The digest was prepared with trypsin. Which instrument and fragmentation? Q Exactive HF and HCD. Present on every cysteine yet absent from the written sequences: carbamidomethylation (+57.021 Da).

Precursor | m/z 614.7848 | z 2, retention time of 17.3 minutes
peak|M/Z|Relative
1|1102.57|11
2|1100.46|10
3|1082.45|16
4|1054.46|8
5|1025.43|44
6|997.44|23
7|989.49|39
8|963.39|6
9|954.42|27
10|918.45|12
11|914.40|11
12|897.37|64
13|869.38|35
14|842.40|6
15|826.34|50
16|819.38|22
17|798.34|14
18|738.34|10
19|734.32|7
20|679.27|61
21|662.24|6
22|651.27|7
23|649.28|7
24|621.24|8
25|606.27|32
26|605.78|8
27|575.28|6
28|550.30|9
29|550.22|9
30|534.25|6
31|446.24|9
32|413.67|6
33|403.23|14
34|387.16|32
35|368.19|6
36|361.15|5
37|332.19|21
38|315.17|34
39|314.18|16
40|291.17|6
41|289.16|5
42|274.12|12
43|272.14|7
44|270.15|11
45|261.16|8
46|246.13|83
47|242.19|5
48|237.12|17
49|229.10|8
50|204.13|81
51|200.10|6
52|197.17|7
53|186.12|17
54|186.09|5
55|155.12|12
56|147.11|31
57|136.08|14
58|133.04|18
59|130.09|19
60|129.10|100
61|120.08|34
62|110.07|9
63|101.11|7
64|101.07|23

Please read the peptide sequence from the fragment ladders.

Converting the precursor at m/z 614.7848 (2+) to neutral mass gives 1227.555 Da.

y series, C-terminal residue first, counted from water plus a proton (19.018):
y1 147.11: +128.09 = K
y2 204.13: +57.02 = G
y3 332.19: +128.06 = Q
y4 403.23: +71.04 = A
y5 550.30: +147.07 = F
y7 842.40: +292.10 = maybe E + Y; order not shown
Gap from the last y ion to MH+: 386.16 = an unassigned stretch

b ions read from the N-terminal end; the starting point is a proton (1.007):
b2 272.14: +271.13 = maybe D + R; order not shown
b3 387.16: +115.02 = D
b4 550.22: +163.06 = Y
b5 679.27: +129.05 = E
b6 826.34: +147.07 = F
b7 897.37: +71.03 = A
b8 1025.43: +128.06 = Q
b9 1082.45: +57.02 = G
Beyond the last b ion, up to the whole peptide (MH+, less water): 128.10 = K

Result: [271.13 Da]DYEFAQGK, incomplete where a mass is shown.

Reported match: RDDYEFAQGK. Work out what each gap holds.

271.13 Da is RD, whose residues add up to 271.128.
Calculated mass 1227.552 Da; observed 1227.555 Da.

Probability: 99%
Identified fragments: y1 (147.11); y2 (204.13); y3 (332.19); y4 (403.23); y5 (550.30); y7 (842.40); b2 (272.14); b3 (387.16); b4 (550.22); b5 (679.27); b6 (826.34); b6++ (413.67); b7 (897.37); b8 (1025.43); b9 (1082.45); y1-H2O (129.10); y1-NH3 (130.09); y2-H2O (186.12); y3-H2O (314.18); y3-NH3 (315.17); b5-NH3 (662.24); a5 (651.27); a6 (798.34); a7 (869.38); a8 (997.44); a9 (1054.46); prec-H2O++ (605.78); prec-NH3++ (606.27); internal-QG (186.09); internal-AQ (200.10); immonium Q (101.07); immonium K (101.11); immonium F (120.08); immonium Y (136.08)